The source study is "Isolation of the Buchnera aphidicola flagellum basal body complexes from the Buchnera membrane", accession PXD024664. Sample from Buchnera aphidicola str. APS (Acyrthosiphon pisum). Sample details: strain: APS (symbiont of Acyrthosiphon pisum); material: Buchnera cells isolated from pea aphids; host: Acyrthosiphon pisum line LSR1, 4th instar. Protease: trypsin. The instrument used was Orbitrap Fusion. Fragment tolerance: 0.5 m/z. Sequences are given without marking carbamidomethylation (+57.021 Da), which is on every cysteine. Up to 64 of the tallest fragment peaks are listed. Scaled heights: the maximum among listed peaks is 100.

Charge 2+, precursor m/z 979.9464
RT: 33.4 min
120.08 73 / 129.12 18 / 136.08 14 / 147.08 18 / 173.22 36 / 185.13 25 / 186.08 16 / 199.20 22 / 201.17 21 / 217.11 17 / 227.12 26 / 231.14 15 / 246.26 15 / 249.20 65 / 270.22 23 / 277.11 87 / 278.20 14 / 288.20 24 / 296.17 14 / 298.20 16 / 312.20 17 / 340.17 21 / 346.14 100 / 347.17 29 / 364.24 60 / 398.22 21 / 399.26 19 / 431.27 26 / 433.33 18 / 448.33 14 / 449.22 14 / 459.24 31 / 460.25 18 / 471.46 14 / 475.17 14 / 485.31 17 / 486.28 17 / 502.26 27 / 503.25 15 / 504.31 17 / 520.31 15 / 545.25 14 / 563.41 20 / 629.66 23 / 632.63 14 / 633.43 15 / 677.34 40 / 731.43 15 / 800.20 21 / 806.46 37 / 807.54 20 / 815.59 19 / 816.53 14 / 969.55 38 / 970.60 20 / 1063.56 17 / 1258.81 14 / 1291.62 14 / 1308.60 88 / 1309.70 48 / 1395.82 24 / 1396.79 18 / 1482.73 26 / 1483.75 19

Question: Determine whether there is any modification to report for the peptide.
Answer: No, nothing to report.

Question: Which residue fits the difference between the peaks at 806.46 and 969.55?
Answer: The residue matching the gap of 163.09 is tyrosine (Y), residue mass 163.06.

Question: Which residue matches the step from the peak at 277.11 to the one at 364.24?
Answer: Difference 87.13, in line with serine (S) (residue mass 87.03).

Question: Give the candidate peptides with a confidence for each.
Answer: FESISSPELYENDSDVK
ID confidence: 0.99

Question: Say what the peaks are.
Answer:
y1-H2O+ 129.12
immonium Y 136.08
y1+ 147.08
y2+ 246.26
a2+ 249.20
b2+ 277.11
b3-H2O+ 346.14
b3+ 364.24
y4-NH3+ 431.27
y4+ 448.33
b4-H2O+ 459.24
y8++ 485.31
y5-H2O+ 545.25
y5+ 563.41
b6-H2O+ 633.43
y6+ 677.34
b7-NH3+ 731.43
y7+ 806.46
y7+ M+1 807.54
y8+ 969.55
y8+ M+1 970.60
y11-NH3+ 1291.62
y11+ 1308.60
y11+ M+1 1309.70
y12+ 1395.82
y13+ 1482.73
y13+ M+1 1483.75

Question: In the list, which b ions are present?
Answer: b2 and b3.

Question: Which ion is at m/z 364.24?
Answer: m/z 364.24 is b3+: the first 3 residues (FES), charge 1+.

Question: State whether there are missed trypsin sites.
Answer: No missed cleavages.